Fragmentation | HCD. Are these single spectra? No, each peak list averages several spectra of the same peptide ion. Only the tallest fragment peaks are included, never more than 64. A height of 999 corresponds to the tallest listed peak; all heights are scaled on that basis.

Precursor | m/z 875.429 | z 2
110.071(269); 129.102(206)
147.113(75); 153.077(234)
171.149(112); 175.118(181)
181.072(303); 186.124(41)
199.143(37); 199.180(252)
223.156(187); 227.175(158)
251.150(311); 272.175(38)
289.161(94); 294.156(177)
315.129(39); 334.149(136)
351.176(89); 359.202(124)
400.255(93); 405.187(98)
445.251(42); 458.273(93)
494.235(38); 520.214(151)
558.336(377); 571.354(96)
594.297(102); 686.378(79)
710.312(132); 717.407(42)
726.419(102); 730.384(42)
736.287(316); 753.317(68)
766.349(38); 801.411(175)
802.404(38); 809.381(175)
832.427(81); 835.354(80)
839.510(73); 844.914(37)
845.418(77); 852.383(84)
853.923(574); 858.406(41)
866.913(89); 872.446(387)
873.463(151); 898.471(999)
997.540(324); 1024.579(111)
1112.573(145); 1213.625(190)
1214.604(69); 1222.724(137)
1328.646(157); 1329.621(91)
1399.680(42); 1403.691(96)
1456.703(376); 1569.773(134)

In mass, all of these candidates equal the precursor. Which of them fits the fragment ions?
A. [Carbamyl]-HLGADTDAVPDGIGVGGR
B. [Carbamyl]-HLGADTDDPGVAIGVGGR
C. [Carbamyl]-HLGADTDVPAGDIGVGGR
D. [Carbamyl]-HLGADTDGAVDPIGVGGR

(C)
Matched b and y ions per candidate: 16 for A, 15 for B, 19 for C and 15 for D.

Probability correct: 0.99
Fragment annotation:
y10	898.471
y6	558.336
y16	1456.703
y11	997.540
b1	181.072
immonium H	110.071
a1	153.077
y13	1213.625
y1	175.118
b2	294.156
y9	801.411
y14	1328.646
y12	1112.573
y17	1569.773
y3	289.161
b3	351.176
p-NH3²⁺	866.913
b8	852.383
b7	753.317
y5	445.251
y8	730.384
y15	1399.680
y9 isotope	802.404